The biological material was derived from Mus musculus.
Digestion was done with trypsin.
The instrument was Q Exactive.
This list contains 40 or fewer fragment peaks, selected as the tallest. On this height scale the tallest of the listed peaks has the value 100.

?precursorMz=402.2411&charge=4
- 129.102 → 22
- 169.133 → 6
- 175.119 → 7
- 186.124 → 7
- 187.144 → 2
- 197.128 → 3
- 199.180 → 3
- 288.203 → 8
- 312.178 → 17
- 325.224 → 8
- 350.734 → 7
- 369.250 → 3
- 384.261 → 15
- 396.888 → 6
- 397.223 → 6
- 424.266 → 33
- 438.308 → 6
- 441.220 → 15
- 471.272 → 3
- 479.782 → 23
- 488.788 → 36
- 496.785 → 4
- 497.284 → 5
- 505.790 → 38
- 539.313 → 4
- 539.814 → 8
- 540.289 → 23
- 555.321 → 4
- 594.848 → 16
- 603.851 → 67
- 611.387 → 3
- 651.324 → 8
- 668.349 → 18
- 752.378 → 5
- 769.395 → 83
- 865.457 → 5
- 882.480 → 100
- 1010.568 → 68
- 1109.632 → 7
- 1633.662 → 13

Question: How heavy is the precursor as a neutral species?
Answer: 1604.935 Da, i.e. (m/z − 1.00728) × 4.

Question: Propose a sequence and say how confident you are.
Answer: ITGKPVKLTQVEHR - 0.99

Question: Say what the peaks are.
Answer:
- y1, 175.119
- int(GK), 186.124
- a2, 187.144
- b2-18, 197.128
- y2, 312.178
- int(KPV), 325.224
- int(PVKL), 438.308
- y3, 441.220
- y8-18(2+), 496.785
- y8(2+), 505.790
- y4, 540.289
- y9(2+), 555.321
- y10-18(2+), 594.848
- y10(2+), 603.851
- y5-17, 651.324
- y5, 668.349
- y6, 769.395
- y7-17, 865.457
- y7, 882.480
- y8, 1010.568
- y9, 1109.632

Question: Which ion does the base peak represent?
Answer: m/z 882.480: y7, the last 7 residues (LTQVEHR), charge 1+.

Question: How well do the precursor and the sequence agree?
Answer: -0.6 ppm, based on a calculated m/z of 402.2413.